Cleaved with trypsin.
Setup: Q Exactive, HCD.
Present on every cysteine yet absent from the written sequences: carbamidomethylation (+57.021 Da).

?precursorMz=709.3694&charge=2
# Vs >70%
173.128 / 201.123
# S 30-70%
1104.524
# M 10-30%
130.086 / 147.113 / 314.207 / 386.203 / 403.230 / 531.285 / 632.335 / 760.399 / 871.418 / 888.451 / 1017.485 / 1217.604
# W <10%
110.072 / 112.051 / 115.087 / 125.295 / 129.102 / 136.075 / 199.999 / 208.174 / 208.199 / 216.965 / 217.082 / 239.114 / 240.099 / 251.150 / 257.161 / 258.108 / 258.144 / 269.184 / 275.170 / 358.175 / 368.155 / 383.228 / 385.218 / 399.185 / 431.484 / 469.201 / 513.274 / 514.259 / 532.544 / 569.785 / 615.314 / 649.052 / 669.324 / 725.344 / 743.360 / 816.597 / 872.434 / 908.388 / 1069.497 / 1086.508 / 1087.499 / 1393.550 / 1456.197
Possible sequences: {"SLLSEQQTQQQK": "high"}
Molecular formula: C58H100N18O23
Matched intensity: 80%
Cleavages seen: 10 of 11
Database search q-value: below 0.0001
Precursor neutral mass: 1416.724 Da
Matched peaks:
129.102 y(1)-H2O
130.086 y(1)-NH3
147.113 y(1)
173.128 a(2)
201.123 b(2)
217.082 int SE
240.099 int EQ-H2O
257.161 y(2)-H2O
258.108 int EQ
258.144 y(2)-NH3
275.170 y(2)
314.207 b(3)
383.228 b(4)-H2O
385.218 y(3)-H2O
386.203 y(3)-NH3
403.230 y(3)
513.274 y(4)-H2O
514.259 y(4)-NH3
531.285 y(4)
615.314 y(5)-NH3
632.335 y(5)
743.360 y(6)-NH3
760.399 y(6)
871.418 y(7)-NH3
888.451 y(7)
1017.485 y(8)
1086.508 y(9)-H2O
1087.499 y(9)-NH3
1104.524 y(9)
1217.604 y(10)